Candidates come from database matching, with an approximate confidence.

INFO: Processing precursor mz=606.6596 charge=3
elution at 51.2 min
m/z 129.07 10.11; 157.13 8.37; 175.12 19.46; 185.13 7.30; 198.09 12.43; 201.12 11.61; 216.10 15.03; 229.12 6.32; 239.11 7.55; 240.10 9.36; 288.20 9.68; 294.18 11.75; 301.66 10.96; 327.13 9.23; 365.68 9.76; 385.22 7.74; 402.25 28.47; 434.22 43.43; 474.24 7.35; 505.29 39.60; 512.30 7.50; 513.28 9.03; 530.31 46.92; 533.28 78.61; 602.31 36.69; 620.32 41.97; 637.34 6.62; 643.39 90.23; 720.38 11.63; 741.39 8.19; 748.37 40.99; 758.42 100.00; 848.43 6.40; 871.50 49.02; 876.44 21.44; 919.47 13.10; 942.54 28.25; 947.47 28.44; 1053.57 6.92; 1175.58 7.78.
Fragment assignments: 758.42 y6 | 643.39 y5 | 533.28 b4 | 871.50 y7 | 530.31 y4 | 434.22 b3 | 620.32 b5 | 748.37 b6 | 505.29 a4 | 602.31 b5-H2O | 402.25 y3 | 947.47 b8 | 942.54 y8 | 876.44 b7 | 175.12 y1 | 216.10 internal SQ | 919.47 a8 | 198.09 internal SQ-H2O | 720.38 a6 | 201.12 internal LD-CO | 301.66 b5-H2O++ | 365.68 b6-H2O++ | 288.20 y2 | 513.28 y4-NH3 | 157.13 internal AL-CO | 741.39 y6-NH3 | 1175.58 b10 | 385.22 y3-NH3 | 512.30 y4-H2O | 474.24 b8++ | 185.13 internal AL | 1053.57 y9-NH3 | 229.12 internal LD
Candidate: RYNVSQQALDLQNLR
Certainty: 99%
Modified residues: none
Formula: C77H128N26O25
Theoretical neutral mass: 1816.9544 Da
Matched intensity: 93%
Residues whose order the peaks leave open: R1-N3

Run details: The specimen is from Homo sapiens. Peptides were generated by digestion with trypsin. Fragmented using HCD.